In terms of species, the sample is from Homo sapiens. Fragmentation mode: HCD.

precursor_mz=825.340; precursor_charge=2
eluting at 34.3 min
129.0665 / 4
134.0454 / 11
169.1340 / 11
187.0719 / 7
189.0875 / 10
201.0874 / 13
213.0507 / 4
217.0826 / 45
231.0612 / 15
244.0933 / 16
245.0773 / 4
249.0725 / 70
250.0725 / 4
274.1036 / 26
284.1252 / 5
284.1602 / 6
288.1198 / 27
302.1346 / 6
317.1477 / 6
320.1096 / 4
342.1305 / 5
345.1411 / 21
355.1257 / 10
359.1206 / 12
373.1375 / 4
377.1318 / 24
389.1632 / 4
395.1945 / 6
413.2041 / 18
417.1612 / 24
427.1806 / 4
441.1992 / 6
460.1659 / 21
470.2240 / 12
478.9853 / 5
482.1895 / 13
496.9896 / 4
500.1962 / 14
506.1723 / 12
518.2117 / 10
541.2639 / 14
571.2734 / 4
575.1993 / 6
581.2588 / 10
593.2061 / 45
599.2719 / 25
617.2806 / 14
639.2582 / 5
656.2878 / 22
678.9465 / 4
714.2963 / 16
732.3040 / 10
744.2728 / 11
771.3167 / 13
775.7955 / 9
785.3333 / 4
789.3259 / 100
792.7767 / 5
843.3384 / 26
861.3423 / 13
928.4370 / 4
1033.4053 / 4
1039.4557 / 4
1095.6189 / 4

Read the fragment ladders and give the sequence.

Precursor m/z = 825.340, charge = 2+, neutral mass = 1648.665 Da.

y series, C-terminal residue first, counted from water plus a proton (19.018):
y1 134.0454: +115.0276 = D
y2 249.0725: +115.0271 = D
y3 320.1096: +71.0371 = A
y4 377.1318: +57.0222 = G
y5 506.1723: +129.0405 = E
y6 593.2061: +87.0338 = S
y8 789.3259: +196.1198 = a gap that fits P + V (order open)
y10 1033.4053: +244.0794 = a gap that fits D + E, or M(+15.99) + P (order open)
From the last y ion to the whole peptide (MH+): 616.27 = residues left unassigned

b series read N-terminus first; origin at a proton (1.007):
b2 217.0826: +216.0753 = a gap that fits D + T, or E + S (order open)
b3 288.1198: +71.0372 = A
b4 417.1612: +129.0414 = E
b5 518.2117: +101.0505 = T
b6 617.2806: +99.0689 = V
b7 732.3040: +115.0234 = D
b8 861.3423: +129.0383 = E

These singly charged ions give only part of the sequence: [gap 216.0753]AETVDE[gap 196.1198]SEGADD.

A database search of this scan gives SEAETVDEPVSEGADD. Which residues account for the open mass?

- SE: calculated 216.075, observed 216.0753
- PV: calculated 196.121, observed 196.1198
Peptide mass: 1648.659 Da (calculated).

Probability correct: 99%
Matched peaks:
y8 789.3259
y2 249.0725
b2 217.0826
y6 593.2061
b3 288.1198
b8-H2O 843.3384
int SEG 274.1036
b6-H2O 599.2719
y4 377.1318
b4 417.1612
int SEGA 345.1411
int EPVS 413.2041
int GAD 244.0933
b7-H2O 714.2963
y2-H2O 231.0612
int PVSEGA 541.2639
b5-H2O 500.1962
b6 617.2806
b8 861.3423
int EA 201.0874
y8-H2O 771.3167
int PVSEG 470.2240
y5 506.1723
y4-H2O 359.1206
y1 134.0454
b5 518.2117
b7 732.3040
a2 189.0875
int EG 187.0719
int AET 302.1346
y6-H2O 575.1993
int VDEP 441.1992
int PVS 284.1602
int AET-H2O 284.1252
int DEP 342.1305
b10-H2O 1039.4557
int DE 245.0773
y3 320.1096
int GA 129.0665
y10 1033.4053
int EGAD 373.1375